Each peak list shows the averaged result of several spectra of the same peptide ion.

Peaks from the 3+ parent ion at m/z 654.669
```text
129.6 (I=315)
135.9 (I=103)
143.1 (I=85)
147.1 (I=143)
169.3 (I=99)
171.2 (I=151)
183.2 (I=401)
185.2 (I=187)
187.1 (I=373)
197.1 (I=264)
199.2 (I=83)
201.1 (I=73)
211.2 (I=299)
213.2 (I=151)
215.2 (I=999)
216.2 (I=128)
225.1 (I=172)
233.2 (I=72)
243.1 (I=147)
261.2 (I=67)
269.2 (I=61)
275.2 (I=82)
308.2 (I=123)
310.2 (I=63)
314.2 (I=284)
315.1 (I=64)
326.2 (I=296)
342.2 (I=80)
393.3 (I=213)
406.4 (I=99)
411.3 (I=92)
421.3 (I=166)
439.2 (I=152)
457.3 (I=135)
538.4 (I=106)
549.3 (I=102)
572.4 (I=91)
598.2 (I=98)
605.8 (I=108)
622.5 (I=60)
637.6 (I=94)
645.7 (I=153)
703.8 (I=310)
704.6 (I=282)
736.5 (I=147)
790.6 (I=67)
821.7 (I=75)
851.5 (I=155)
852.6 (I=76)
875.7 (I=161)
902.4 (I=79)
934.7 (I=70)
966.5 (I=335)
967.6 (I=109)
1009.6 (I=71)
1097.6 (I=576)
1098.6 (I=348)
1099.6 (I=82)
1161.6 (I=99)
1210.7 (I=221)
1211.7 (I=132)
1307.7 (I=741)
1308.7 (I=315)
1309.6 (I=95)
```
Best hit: ELTLVVPLMDDNSEMKK [99%]
Calculated monoisotopic mass: 1960.9850 Da; Explained intensity: 52%; Order not fixed by the main ion series: E1-L2, T3-L4, S13-E14
Peak labels:
```text
129.6 (I=315) = ?
135.9 (I=103) = ?
143.1 (I=85) = ?
147.1 (I=143) = y_1
169.3 (I=99) = ?
171.2 (I=151) = ?
183.2 (I=401) = ?
185.2 (I=187) = ?
187.1 (I=373) = ?
197.1 (I=264) = ?
199.2 (I=83) = ?
201.1 (I=73) = ?
211.2 (I=299) = ?
213.2 (I=151) = ?
215.2 (I=999) = a_2
216.2 (I=128) = ?
225.1 (I=172) = b_2-18
233.2 (I=72) = ?
243.1 (I=147) = b_2
261.2 (I=67) = ?
269.2 (I=61) = ?
275.2 (I=82) = y_2
308.2 (I=123) = ?
310.2 (I=63) = ?
314.2 (I=284) = ?
315.1 (I=64) = ?
326.2 (I=296) = b_3-18
342.2 (I=80) = ?
393.3 (I=213) = ?
406.4 (I=99) = y_3
411.3 (I=92) = ?
421.3 (I=166) = ?
439.2 (I=152) = b_4-18
457.3 (I=135) = b_4
538.4 (I=106) = b_5-18
549.3 (I=102) = y_9^2
572.4 (I=91) = ?
598.2 (I=98) = ?
605.8 (I=108) = y_10^2
622.5 (I=60) = y_5
637.6 (I=94) = ?
645.7 (I=153) = ?
703.8 (I=310) = y_12^2
704.6 (I=282) = ?
736.5 (I=147) = y_6
790.6 (I=67) = ?
821.7 (I=75) = ?
851.5 (I=155) = y_7
852.6 (I=76) = y_7 M+1
875.7 (I=161) = ?
902.4 (I=79) = ?
934.7 (I=70) = ?
966.5 (I=335) = y_8
967.6 (I=109) = y_8 M+1
1009.6 (I=71) = ?
1097.6 (I=576) = y_9
1098.6 (I=348) = y_9 M+1
1099.6 (I=82) = ?
1161.6 (I=99) = ?
1210.7 (I=221) = y_10
1211.7 (I=132) = y_10 M+1
1307.7 (I=741) = y_11
1308.7 (I=315) = y_11 M+1
1309.6 (I=95) = ?
```

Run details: Species: Zea mays. Method used for fragmentation: HCD. Low-resolution MS/MS; allow 0.5 m/z on fragment masses.